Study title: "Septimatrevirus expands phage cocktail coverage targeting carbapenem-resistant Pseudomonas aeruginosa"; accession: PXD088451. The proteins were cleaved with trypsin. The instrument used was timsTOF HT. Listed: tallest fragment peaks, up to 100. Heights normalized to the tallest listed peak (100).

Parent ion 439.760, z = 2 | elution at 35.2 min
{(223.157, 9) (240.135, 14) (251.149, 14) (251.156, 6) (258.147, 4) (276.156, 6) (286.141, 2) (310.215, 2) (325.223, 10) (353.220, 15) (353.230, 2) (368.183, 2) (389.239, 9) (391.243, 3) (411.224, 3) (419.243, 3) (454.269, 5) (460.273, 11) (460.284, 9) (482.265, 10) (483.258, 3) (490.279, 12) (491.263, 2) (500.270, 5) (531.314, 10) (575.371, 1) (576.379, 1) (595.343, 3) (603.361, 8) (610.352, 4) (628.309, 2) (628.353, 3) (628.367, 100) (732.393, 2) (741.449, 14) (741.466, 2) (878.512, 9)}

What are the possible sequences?
HLPAALEK
Certainty: 99%

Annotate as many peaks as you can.
y6	628.367
internal-LPAA	353.220
b2	251.149
internal-PAA	240.135
y7	741.449
b5	490.279
y4	460.273
y5	531.314
a2	223.157
parent	878.512
y3	389.239
b6	603.361
y2	276.156
y6-H2O	610.352
y2-H2O	258.147
b4	419.243
a4	391.243
b7	732.393

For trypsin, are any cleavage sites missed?
Zero missed sites.

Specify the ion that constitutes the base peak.
The ion y6 accounts for m/z 628.367: the last 6 residues (PAALEK), charge 1+.